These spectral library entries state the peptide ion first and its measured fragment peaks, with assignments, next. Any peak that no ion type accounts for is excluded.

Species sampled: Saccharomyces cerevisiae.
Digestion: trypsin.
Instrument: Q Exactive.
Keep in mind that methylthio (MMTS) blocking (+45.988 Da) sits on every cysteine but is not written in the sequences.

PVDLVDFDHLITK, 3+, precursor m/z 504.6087
110.071	27 <Imm-H>
120.081	23 <Imm-F>
129.102	64 <y1-H2O>
130.086	58 <y1-NH3>
147.112	64 <y1>
169.133	100 <a2>
197.128	23 <b2>
248.160	22 <y2>
312.154	32 <b3>
328.186	20 <int. VDL>
425.238	21 <b4>
474.328	39 <y4>
519.750	8 <b9++>
611.387	8 <y5>
873.478	9 <y7>
988.505	36 <y8>
1087.567	17 <y9>
Match probability: 0.99

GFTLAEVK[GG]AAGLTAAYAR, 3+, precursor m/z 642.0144
145.097	8 <int. TA-CO>
173.092	7 <int. TA>
175.118	17 <y1>
177.101	55 <a2>
185.128	7 <int. LA>
187.144	32 <int. TL-CO>
197.128	7 <int. TL-H2O>
201.086	13 <int. AE>
205.096	31 <b2>
215.138	17 <int. TL>
229.128	6 <y2-NH3>
246.155	8 <y2>
286.177	7 <int. TLA>
288.133	43 <b3-H2O>
306.144	47 <b3>
314.178	15 <int. K[GG]A>
385.216	15 <int. K[GG]AA>
401.217	14 <b4-H2O>
409.219	21 <y3>
413.250	9 <int. VK[GG]A>
419.226	14 <b4>
442.240	11 <int. K[GG]AAG>
471.256	9 <int. EVK[GG]>
472.253	10 <b5-H2O>
480.255	57 <y4>
484.284	6 <int. VK[GG]AA>
507.274	6 <b9-H2O++>
542.291	9 <int. AEVK[GG]>
551.292	71 <y5>
601.297	8 <b6-H2O>
652.339	100 <y6>
700.364	12 <b7-H2O>
765.421	21 <y7>
804.433	10 <y8-H2O>
822.443	94 <y8>
893.480	72 <y9>
946.514	9 <y10-H2O>
964.517	87 <y10>
1206.658	20 <y11>
Match probability: 0.90